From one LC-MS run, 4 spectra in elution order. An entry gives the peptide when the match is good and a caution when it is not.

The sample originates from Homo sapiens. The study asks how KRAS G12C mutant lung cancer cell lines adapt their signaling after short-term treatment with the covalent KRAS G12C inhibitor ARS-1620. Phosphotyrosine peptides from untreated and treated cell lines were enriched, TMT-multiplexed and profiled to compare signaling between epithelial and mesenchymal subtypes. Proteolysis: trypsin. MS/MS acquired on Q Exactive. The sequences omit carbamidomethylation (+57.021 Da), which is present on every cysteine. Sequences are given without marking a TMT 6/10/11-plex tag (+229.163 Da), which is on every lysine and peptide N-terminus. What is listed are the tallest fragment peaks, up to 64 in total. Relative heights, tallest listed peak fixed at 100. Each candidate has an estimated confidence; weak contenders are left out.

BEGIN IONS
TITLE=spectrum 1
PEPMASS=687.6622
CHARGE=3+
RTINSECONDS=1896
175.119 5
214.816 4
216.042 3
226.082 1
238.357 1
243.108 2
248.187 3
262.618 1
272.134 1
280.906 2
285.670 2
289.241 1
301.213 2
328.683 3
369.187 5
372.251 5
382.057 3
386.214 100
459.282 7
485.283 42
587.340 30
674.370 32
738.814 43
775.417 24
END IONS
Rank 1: AASQSTTDY(ph)NQVVPNR isolated at M+1, probability 0.90; or AASQSTT(ph)DYNQVVPNR isolated at M+1, probability 0.05
Marked peaks for the leading candidate:
* 175.119 = y(1)
* 216.042 = Imm-Y(ph)
* 243.108 = int. NQ
* 272.134 = y(2)-NH3
* 301.213 = b(1)
* 369.187 = y(3)-NH3
* 372.251 = b(2)
* 386.214 = y(3)
* 459.282 = b(3)
* 485.283 = y(4)
* 587.340 = b(4)
* 674.370 = b(5)
* 775.417 = b(6)

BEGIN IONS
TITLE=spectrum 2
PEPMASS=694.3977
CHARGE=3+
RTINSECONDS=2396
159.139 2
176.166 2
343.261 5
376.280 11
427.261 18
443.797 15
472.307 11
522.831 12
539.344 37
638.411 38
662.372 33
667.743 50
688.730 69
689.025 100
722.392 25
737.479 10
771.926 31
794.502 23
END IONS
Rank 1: KIGEGTY(ph)GVVYK, probability 0.98
Marked peaks:
* 376.280 = y(1)
* 443.797 = b(4)++
* 472.307 = b(5)++
* 522.831 = b(6)++
* 539.344 = y(2)
* 638.411 = y(3)
* 688.730 = prec-NH3+++
* 722.392 = b(9)++
* 737.479 = y(4)
* 771.926 = b(10)++
* 794.502 = y(5)

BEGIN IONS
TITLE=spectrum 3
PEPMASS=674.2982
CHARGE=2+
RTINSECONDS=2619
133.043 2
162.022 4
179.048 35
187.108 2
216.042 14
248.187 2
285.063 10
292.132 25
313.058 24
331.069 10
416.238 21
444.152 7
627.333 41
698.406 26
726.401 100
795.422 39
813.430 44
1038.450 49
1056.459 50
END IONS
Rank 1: GEPNVSY(ph)IC, probability 0.99
Marked peaks:
* 133.043 = Imm-C(cam)
* 179.048 = y(1)
* 187.108 = int. VS
* 216.042 = Imm-Y(ph)
* 292.132 = y(2)
* 313.058 = int. SY(ph)-H2O
* 331.069 = int. SY(ph)
* 416.238 = b(2)
* 444.152 = int. SY(ph)I
* 627.333 = b(4)
* 698.406 = a(5)
* 726.401 = b(5)
* 795.422 = b(6)-H2O
* 813.430 = b(6)
* 1038.450 = b(7)-H2O
* 1056.459 = b(7)

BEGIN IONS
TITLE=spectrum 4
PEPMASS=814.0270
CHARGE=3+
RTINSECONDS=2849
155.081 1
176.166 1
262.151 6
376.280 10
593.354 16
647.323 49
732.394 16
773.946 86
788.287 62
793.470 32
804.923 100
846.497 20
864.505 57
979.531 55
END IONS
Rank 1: LSYLSAPGSEY(ph)SM(ox)YSTDSR isolated at M+1, probability 0.30; or LSYLSAPGSEYSM(ox)Y(ph)STDSR isolated at M+1, probability 0.25; or anything else, probability 0.45
Marked peaks for the leading candidate:
* 262.151 = y(2)
* 593.354 = b(3)
* 788.287 = y(13)++
* 793.470 = b(5)
* 846.497 = b(6)-H2O
* 864.505 = b(6)